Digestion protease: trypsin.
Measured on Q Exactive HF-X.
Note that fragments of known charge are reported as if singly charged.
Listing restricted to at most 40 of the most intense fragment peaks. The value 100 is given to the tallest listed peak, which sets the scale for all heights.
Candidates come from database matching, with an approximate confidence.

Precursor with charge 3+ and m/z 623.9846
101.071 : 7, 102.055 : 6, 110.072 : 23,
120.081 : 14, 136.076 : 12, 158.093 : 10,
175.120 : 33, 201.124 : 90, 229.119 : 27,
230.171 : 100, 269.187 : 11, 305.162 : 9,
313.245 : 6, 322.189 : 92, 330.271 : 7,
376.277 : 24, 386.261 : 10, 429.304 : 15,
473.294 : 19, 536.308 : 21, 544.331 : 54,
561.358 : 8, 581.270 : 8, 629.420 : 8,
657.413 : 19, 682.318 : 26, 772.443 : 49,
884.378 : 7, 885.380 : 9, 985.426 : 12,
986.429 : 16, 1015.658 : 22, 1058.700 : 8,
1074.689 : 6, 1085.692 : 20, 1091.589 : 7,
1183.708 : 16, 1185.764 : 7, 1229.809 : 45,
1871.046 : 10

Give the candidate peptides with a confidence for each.
DLAK[+229.1629]DITSDTSGDFR
Confidence: confident

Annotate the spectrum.
mz,ion
175.12,y1
322.19,y2
581.27,y5
682.32,y6
884.38,y8
985.43,y9
229.12,b2
657.41,b4
772.44,b5
158.09,y1-NH3
305.16,y2-NH3
201.12,a2
629.42,a4
429.30,internal-AK[+229.1629]
473.29,internal-K[+229.1629]D
544.33,internal-AK[+229.1629]D
120.08,Imm-F
230.17,cleaved tag

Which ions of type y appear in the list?
y1, y2, y5, y6, y8 and y9.